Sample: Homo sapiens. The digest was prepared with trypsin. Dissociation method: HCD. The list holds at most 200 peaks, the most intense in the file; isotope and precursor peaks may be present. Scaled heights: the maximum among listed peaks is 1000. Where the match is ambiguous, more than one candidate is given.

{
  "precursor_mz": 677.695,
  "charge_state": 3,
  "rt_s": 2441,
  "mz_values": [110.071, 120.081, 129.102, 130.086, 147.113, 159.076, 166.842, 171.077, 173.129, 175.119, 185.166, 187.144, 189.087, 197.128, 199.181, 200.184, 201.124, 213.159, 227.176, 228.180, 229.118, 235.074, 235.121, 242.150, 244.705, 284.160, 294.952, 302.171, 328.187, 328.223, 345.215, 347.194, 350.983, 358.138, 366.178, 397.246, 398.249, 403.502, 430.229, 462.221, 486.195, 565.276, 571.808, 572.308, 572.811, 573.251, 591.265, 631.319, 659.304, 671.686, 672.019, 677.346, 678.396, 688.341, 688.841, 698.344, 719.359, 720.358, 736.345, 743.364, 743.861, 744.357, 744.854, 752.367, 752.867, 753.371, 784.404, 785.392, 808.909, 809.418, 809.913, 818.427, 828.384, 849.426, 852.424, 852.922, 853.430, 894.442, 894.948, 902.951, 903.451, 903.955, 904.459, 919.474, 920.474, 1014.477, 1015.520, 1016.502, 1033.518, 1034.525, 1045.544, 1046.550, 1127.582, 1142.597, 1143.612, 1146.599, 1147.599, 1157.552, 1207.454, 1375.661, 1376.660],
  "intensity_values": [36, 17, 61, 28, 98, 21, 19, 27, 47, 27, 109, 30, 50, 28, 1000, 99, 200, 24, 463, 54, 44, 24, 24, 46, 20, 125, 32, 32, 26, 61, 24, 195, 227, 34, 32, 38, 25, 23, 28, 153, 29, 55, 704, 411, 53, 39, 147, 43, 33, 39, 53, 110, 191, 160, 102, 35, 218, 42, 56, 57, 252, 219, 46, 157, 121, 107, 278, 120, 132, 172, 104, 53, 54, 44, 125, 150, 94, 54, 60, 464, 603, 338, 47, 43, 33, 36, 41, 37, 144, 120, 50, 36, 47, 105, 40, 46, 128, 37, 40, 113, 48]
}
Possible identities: {"LITSLQNDINTVKEN[Deamidated]AEK": "99%"}
Molecular formula: C86H147N23O33; Calculated mass: 2030.0532 Da; Matched intensity: 68%; Bond coverage: 15 of 17; Protein's organism: Homo sapiens; Measured neutral mass: 2030.063 Da
Peaks accounted for: 129.102 y1-H2O, 130.086 y1-NH3, 147.113 y1, 171.077 int(TS-H2O), 173.129 int(SL-CO), 189.087 int(TS), 199.181 a2, 200.184 a2 isotope, 201.124 int(SL), 227.176 b2, 228.180 b2 isotope, 229.118 int(DI), 242.150 int(LQ), 284.160 int(ITS-H2O), 302.171 int(ITS), 328.223 b3, 347.194 y3, 358.138 int(QND), 397.246 b4-H2O, 430.229 int(TSLQ), 462.221 y4, 573.251 y5-H2O, 591.265 y5, 631.319 y11++, 671.686 precursor-H2O+++, 672.019 precursor-NH3+++, 688.341 y12++, 688.841 y12++ isotope, 719.359 y6, 720.358 y6 isotope, 743.364 y13-H2O++, 743.861 y13-NH3++, 744.357 y13-NH3++ isotope, 744.854 y13-NH3++ 2nd isotope, 752.367 y13++, 752.867 y13++ isotope, 753.371 y13++ 2nd isotope, 808.909 y14++, 809.418 y14++ isotope, 809.913 y14++ 2nd isotope, 818.427 y7, 852.424 y15++, 852.922 y15++ isotope, 853.430 y15++ 2nd isotope, 894.442 y16-NH3++, 894.948 y16-NH3++ isotope, 902.951 y16++, 903.451 y16++ isotope, 903.955 y16++ 2nd isotope, 904.459 y16++ 3rd isotope, 919.474 y8, 920.474 y8 isotope, 1033.518 y9, 1034.525 y9 isotope, 1146.599 y10, 1375.661 y12, 1376.660 y12 isotope